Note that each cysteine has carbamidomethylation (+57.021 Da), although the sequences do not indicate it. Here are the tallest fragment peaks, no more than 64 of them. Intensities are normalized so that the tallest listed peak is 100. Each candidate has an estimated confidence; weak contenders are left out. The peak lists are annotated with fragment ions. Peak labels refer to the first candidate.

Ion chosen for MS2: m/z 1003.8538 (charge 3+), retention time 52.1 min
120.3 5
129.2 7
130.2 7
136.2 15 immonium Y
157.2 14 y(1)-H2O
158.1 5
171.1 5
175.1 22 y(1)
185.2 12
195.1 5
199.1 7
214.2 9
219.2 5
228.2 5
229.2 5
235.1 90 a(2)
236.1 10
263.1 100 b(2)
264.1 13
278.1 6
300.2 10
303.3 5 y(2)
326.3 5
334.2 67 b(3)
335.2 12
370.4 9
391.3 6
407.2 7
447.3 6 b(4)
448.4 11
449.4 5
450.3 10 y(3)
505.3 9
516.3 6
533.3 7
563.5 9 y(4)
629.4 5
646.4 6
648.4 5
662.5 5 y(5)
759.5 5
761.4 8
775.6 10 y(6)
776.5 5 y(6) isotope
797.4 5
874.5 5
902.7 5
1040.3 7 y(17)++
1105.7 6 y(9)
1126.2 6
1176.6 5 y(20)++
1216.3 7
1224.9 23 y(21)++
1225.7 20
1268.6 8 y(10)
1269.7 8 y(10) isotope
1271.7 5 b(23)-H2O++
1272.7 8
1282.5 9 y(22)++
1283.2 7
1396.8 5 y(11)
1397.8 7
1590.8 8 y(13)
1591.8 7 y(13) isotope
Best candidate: DFAIDPTGNYLLVGHQYTNDIVIFKR - 99%
Mods: none | Elemental formula: C139H209N35O40 | Monoisotopic mass: 3008.5396 Da | Precursor mass error: -0.0 ppm | Share of listed intensity explained: 61% | Order not shown by the fragments: D1-F2, T7-N9, Y10-V13, G14-H15, T18-D20

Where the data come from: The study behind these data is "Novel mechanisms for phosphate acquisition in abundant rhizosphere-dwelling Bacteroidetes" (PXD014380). Biological source: Flavobacterium sp. 316. Conditions of this sample: strain: DSM2064 (UW101); treatment: phosphate replete; dose: 1.4 mM KH2PO4; medium: Minimal A medium with glucose. Enzyme: trypsin. The experiment used Orbitrap Fusion ETD as its mass spectrometer. Expect fragment mass errors of up to 0.5 m/z.